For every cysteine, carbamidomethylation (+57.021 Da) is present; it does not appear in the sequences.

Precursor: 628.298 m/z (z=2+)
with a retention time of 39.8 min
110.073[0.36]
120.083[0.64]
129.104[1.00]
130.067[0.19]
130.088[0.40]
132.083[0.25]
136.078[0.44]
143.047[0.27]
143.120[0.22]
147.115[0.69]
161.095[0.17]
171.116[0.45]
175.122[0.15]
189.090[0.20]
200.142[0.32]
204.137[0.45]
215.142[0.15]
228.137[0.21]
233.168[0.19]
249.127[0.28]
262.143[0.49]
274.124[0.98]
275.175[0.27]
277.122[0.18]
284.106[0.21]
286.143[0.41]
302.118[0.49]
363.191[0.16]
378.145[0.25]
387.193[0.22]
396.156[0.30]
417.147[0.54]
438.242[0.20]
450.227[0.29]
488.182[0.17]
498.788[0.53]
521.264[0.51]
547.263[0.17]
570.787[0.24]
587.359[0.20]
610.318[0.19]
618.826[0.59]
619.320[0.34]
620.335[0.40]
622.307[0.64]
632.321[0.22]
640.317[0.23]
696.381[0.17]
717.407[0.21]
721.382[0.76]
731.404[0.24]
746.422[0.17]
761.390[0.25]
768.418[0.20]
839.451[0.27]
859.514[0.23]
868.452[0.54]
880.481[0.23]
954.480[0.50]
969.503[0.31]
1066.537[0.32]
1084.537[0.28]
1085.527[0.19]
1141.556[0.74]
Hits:
  DWDAKW(ox)YAGK (confidence 0.90)
Cleavages seen: 9 of 9
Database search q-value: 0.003
Species: Brochothrix thermosphacta
Order taken from the database: none
Fragment assignments: y1-H2O (129.104); y1-NH3 (130.088); imm Y (136.078); y1 (147.115); y2 (204.137); a2 (274.124); y3 (275.175); b2-H2O (284.106); b2 (302.118); b3 (417.147); y4 (438.242); b4 (488.182); y9^2 (570.787); y5 (640.317); y6 (768.418); y7 (839.451); y8 (954.480)

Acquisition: Sample details: material: bacterial cells; medium: meat simulation medium; time: exponential growth phase. The protease used was trypsin. Instrument: Q Exactive HF-X (fragmentation by HCD).